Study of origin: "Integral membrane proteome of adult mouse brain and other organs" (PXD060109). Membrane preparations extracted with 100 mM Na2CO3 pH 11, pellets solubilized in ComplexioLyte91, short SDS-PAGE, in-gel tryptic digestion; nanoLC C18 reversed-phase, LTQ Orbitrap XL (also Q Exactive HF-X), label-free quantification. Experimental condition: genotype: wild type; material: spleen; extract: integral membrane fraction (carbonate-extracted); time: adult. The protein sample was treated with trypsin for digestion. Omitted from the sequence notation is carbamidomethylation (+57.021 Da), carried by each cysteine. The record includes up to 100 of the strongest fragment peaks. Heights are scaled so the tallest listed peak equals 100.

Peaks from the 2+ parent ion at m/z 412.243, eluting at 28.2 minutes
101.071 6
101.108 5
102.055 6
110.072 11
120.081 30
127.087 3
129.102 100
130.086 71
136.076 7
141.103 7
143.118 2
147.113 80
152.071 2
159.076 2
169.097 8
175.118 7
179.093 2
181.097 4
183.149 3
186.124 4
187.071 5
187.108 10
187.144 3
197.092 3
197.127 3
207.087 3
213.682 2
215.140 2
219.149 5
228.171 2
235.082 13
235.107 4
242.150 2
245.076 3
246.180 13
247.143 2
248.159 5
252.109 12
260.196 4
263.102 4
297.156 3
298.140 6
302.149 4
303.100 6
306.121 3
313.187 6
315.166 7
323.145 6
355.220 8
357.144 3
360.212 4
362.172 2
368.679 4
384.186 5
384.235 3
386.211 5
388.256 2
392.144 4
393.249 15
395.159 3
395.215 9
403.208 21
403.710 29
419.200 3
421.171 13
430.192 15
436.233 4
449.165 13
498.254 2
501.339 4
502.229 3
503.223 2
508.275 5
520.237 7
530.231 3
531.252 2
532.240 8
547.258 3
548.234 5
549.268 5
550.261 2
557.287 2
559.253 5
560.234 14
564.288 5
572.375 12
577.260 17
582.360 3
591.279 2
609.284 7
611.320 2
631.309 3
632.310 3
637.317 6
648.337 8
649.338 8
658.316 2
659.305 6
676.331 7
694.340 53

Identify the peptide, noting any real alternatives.
NHALQIK [99%]

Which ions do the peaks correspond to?
| m/z | ion |
|---|---|
| 147.113 | y1 |
| 260.196 | y2 |
| 388.256 | y3 |
| 501.339 | y4 |
| 572.375 | y5 |
| 355.220 | y6²⁺ |
| 252.109 | b2 |
| 323.145 | b3 |
| 436.233 | b4 |
| 564.288 | b5 |
| 129.102 | y1-H2O |
| 130.086 | y1-NH3 |
| 235.082 | b2-NH3 |
| 306.121 | b3-NH3 |
| 419.200 | b4-NH3 |
| 547.258 | b5-NH3 |
| 313.187 | int. ALQ |
| 101.071 | Imm-Q |
| 101.108 | Imm-K |
| 110.072 | Imm-H |
Another precursor seems to contribute: KGEDFVK [z=2] - b2 186.124, y2 246.180, b3 315.166, y3 393.249, b4 430.192, y4 508.275, b5 577.260, y5 637.317, b6 676.331, y6 694.340